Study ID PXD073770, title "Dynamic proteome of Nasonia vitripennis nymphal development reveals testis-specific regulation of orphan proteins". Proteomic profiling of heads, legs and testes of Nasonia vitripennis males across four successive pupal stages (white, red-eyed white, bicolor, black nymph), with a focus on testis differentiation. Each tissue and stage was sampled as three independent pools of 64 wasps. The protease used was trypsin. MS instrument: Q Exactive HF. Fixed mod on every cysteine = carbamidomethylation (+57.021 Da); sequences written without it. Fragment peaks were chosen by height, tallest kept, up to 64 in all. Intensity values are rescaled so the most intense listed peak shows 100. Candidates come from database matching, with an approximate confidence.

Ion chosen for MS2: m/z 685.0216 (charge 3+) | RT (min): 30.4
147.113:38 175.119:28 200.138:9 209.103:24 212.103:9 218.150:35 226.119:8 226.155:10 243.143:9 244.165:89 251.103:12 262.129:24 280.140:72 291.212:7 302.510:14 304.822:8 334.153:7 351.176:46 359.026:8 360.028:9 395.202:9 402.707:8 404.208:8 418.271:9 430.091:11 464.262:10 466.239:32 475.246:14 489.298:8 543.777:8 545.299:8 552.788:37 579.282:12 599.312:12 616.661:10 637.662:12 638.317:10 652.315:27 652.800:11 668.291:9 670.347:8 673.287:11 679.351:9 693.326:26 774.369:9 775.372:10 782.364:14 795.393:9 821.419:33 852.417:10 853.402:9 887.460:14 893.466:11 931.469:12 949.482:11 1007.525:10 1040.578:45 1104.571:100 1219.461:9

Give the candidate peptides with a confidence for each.
AAHALDNKQPNGSM(ox)LASIAK, probability 99%

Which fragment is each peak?
147.113 → y1+
218.150 → y2+
418.271 → y4+
489.298 → y5+
893.466 → y9+
1007.525 → y10+
1104.571 → y11+
552.788 → y11++
795.393 → y15++
887.460 → y17++
637.662 → y18+++
280.140 → b3+
351.176 → b4+
464.262 → b5+
579.282 → b6+
693.326 → b7+
821.419 → b8+
949.482 → b9+
475.246 → b9++
200.138 → y2-H2O+
543.777 → y11-H2O++
262.129 → b3-H2O+
402.707 → b8-NH3++
931.469 → b9-H2O+
466.239 → b9-H2O++
774.369 → b15-NH3++
853.402 → b17-NH3++
679.351 → precursor-NH3+++
209.103 → int AH
212.103 → int PN
226.119 → int QP
243.143 → int NK